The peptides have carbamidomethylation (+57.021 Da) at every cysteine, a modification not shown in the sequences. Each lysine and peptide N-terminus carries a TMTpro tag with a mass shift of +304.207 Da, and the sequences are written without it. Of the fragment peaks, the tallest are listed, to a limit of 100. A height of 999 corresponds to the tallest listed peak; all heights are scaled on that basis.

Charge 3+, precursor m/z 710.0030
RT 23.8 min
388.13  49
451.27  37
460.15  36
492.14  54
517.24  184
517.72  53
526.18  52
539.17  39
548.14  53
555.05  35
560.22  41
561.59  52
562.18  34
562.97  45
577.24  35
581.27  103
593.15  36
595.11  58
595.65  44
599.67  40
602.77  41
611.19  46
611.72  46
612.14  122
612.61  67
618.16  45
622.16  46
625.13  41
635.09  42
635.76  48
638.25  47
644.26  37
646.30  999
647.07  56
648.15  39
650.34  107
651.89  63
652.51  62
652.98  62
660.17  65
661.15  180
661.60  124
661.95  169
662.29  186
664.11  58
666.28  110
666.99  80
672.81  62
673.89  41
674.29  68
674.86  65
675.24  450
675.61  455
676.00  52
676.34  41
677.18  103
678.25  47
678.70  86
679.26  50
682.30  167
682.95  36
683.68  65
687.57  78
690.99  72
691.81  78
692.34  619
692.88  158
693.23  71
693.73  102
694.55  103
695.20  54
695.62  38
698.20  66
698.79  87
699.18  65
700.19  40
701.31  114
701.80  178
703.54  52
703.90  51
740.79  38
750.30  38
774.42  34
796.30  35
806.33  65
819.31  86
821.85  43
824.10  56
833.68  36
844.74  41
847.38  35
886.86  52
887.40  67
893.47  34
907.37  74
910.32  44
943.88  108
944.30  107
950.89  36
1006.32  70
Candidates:
  EEVSGSSAAVTENADSDR (very likely)
Molecular formula: C78[13C]7H139N23[15N]2O38 | Theoretical neutral mass: 2126.9888 Da | Mass error: -0.8 ppm | Backbone bonds with an ion: 6 of 17 | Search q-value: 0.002 | Protein match: Protein ITPRID2 (ITPRID2, P28290) | Location: 361-378 | Observed mass: 2126.987 Da | Residues whose order the peaks leave open: E1-V3, S4-S6, S7-A9, T11-E12, N13-A14, D15-R18
Fragment annotation: 492.14 [y4]; 661.60 [y13^2+ or b11^2+]; 662.29 [b3]; 677.18 [y6]; 678.25 [y6 13C]; 819.31 [b14^2+]; 893.47 [b6]; 907.37 [y8]; 1006.32 [y9]

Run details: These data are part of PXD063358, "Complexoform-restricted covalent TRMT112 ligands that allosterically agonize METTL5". In terms of species, the sample is from Homo sapiens. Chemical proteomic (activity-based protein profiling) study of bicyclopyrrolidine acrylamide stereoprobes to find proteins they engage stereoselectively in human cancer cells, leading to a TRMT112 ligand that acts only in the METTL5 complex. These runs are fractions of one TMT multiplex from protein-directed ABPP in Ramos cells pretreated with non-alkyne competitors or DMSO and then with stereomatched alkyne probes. Experimental condition: strain: Ramos; material: cells; extract: streptavidin enrichment of probe-labelled proteins (protein-directed ABPP); method: TMT multiplex, MS3, Orbitrap; multiplexed conditions: DMSO or competitors FWG-1A, FWG-1B, FWG-2A, FWG-2B (50 µM, 3 h) followed by alkyne probes FWG-3A, FWG-3B, FWG-4A, FWG-4B (10 µM, 1 h); fraction: 01. Proteolytic enzyme: trypsin. MS2 fragmentation method: CID. Fragment tolerance: 0.5 m/z.